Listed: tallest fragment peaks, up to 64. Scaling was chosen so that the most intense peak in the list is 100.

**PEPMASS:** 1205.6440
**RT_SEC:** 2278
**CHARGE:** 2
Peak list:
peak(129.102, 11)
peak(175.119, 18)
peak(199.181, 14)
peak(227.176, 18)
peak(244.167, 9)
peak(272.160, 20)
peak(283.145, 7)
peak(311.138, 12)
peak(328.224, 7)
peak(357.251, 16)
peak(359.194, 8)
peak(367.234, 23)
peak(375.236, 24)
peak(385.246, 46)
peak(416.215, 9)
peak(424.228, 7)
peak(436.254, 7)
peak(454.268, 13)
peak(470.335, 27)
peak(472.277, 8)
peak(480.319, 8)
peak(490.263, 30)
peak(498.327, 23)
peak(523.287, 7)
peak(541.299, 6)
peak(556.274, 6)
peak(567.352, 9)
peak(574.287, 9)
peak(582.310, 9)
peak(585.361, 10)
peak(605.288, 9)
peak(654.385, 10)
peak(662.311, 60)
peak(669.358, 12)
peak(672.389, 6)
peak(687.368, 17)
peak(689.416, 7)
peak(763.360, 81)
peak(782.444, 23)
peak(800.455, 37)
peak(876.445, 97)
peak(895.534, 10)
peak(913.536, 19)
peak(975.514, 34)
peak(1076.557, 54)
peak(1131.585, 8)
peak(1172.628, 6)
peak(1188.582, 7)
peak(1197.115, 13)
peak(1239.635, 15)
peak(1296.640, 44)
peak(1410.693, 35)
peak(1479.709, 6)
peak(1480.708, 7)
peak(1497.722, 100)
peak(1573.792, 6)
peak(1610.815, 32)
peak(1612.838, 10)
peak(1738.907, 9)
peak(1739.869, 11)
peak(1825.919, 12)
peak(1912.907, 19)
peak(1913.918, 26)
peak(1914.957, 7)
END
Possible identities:
#1 ILTGISSQISNGYTVLTGDDSIR | 90%
PTMs: none; Precursor mass error: +14.4 ppm; Source protein: 3-phosphoshikimate 1-carboxyvinyltransferase (aroA, Q6LXY8); Species: Methanococcus maripaludis; Stretches of unproven order: S21-I22
Explained peaks: y1 = 175.12, a2 = 199.18, b2 = 227.18, internal LTG = 272.16, b3 = 328.22, a4 = 357.25, internal TGIS = 359.19, b4-H2O = 367.23, y3 = 375.24, b4 = 385.25, internal ISSQ = 416.22, a5 = 470.34, b5-H2O = 480.32, y4 = 490.26, b5 = 498.33, b6-H2O = 567.35, b6 = 585.36, y5 = 605.29, b7-H2O = 654.39, y6 = 662.31, b7 = 672.39, y7 = 763.36, b8-H2O = 782.44, b8 = 800.46, y8 = 876.45, b9-H2O = 895.53, b9 = 913.54, y9 = 975.51, y10 = 1076.56, precursor-NH3²⁺ = 1197.12, y11 = 1239.64, y12 = 1296.64, y13 = 1410.69, y14-H2O = 1479.71, y14-NH3 = 1480.71, y14 = 1497.72, y15 = 1610.82, y18 = 1912.91, y18+i = 1913.92

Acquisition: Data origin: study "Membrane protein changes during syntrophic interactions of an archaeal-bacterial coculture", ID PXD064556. The study's record names Nitratidesulfovibrio vulgaris str. Hildenborough and Methanococcus maripaludis S2. The sample: treatment: monoculture; material: whole cells; medium: CCMA medium, anaerobic, 37 °C; time: stationary phase. Proteolysis was carried out with trypsin. These are HCD spectra acquired on Orbitrap Exploris 480.